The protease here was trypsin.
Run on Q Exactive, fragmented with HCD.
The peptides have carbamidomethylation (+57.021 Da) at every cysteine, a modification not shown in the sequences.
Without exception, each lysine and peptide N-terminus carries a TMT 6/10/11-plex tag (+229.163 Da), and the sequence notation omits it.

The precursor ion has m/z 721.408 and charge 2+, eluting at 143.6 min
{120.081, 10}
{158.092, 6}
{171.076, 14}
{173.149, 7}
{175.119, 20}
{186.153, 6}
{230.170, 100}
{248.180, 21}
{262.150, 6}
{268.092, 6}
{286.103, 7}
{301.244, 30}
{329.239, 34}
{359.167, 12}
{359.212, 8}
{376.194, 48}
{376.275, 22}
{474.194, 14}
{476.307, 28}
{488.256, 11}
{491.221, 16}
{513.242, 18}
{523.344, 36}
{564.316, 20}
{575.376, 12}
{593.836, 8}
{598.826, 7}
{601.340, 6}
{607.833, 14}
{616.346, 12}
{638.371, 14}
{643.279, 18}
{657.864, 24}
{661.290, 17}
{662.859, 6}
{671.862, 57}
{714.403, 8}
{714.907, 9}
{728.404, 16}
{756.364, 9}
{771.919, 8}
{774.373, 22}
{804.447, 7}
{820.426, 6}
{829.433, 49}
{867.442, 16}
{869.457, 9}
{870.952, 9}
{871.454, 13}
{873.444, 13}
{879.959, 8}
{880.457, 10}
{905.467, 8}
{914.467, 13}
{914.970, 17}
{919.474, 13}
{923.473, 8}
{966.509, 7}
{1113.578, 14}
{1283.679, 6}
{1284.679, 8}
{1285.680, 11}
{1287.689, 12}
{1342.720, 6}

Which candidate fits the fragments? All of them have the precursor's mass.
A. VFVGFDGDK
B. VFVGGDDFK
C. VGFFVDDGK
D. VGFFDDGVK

B, sequence VFVGGDDFK.

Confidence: high
Explained peaks:
230.170: tag ion
523.344: y2+
329.239: b1+
301.244: a1+
476.307: b2+
376.275: y1+
867.442: y6+
638.371: y3+
1113.578: y8+
919.474: b7+
575.376: b3+
120.081: immonium F
966.509: y7+
804.447: b6+